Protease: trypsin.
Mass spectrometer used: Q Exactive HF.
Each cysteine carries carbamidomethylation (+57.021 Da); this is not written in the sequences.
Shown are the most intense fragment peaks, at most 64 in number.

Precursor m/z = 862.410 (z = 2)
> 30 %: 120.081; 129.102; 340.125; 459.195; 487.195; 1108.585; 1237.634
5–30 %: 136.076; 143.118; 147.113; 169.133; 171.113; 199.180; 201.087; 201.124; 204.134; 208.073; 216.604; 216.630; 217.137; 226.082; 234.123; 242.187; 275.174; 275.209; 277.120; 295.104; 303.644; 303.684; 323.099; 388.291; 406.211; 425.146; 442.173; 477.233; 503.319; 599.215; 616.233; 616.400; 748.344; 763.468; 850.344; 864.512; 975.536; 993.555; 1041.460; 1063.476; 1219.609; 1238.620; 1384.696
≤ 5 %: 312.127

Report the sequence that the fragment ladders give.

Converting the precursor at m/z 862.410 (2+) to neutral mass gives 1722.805 Da.

Series: y; read from: C-terminus; start: water plus a proton (19.018):
y1 147.113: +128.095 = K
y2 275.209: +128.096 = K
y3 388.291: +113.082 = L/I
y4 503.319: +115.028 = D
y5 616.400: +113.081 = L/I
y6 763.468: +147.068 = F
y7 864.512: +101.044 = T
y8 993.555: +129.043 = E
y9 1108.585: +115.030 = D
y10 1237.634: +129.049 = E
y11 1384.696: +147.062 = F
MH+ - last y ion: 339.12 = a gap, not read here

With a proton (1.007) as the starting point, the b ladder from the N-terminus reads:
b? 226.082: +225.075 = a gap, not read here
b? 340.125: +114.043 = N
b? 487.195: +147.070 = F
b? 616.233: +129.038 = E

From these steps alone: [225.075 Da]NFEDETFLDLKK. I and L are not distinguished.

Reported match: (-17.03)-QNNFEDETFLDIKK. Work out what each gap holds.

The gap of 225.075 is (-17.03)-QN, calculated 225.075.
The whole peptide comes to 1722.810 Da, against 1722.805 measured.

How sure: 99%
Ions assigned:
147.11	y1
275.21	y2
388.29	y3
503.32	y4
616.40	y5
763.47	y6
864.51	y7
993.56	y8
1108.59	y9
1237.63	y10
1384.70	y11
226.08	b2
340.13	b3
487.20	b4
616.23	b5
129.10	y1-H2O
975.54	y8-H2O
1219.61	y10-H2O
208.07	b2-H2O
323.10	b3-NH3
599.22	b5-NH3
312.13	a3
459.20	a4
242.19	IK internal
277.12	FE internal
477.23	TFLD internal
120.08	F immonium